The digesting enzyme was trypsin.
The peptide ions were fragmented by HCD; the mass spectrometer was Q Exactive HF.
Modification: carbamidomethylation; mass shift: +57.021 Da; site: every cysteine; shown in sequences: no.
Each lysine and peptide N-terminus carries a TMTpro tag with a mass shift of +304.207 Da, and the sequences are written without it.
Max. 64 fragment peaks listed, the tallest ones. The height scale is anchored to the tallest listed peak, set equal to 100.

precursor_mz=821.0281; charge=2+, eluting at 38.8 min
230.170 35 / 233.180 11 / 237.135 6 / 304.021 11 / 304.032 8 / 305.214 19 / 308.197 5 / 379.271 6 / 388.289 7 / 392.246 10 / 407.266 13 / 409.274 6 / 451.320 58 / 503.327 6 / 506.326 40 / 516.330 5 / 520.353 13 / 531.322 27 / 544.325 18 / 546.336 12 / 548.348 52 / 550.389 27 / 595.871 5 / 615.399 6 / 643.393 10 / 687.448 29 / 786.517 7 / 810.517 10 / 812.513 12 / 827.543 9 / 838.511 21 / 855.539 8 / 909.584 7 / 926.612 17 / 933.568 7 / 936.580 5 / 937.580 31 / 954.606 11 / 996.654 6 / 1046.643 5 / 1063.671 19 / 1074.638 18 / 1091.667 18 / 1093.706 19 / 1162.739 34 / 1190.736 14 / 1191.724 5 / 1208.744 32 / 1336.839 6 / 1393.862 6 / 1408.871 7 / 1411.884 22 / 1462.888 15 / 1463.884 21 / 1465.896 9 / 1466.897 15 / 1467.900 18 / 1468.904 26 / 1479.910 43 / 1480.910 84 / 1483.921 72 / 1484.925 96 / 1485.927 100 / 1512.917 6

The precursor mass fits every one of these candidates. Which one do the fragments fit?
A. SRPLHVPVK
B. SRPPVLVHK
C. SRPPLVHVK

C, SRPPLVHVK.

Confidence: high
Explained peaks: 305.214 = tag ion, 308.197 = int PPL, 392.246 = b1, 407.266 = int PPLV, 451.320 = y1, 520.353 = a2, 531.322 = b2-NH3, 544.325 = int PPLVH, 546.336 = b7^2+, 548.348 = b2, 550.389 = y2, 595.871 = b8^2+, 643.393 = int PPLVHV, 687.448 = y3, 786.517 = y4, 812.513 = parent-NH3^2+, 827.543 = a5, 838.511 = b5-NH3, 855.539 = b5, 926.612 = a6, 937.580 = b6-NH3, 954.606 = b6, 996.654 = y6, 1063.671 = a7, 1074.638 = b7-NH3, 1091.667 = b7, 1093.706 = y7, 1162.739 = a8, 1190.736 = b8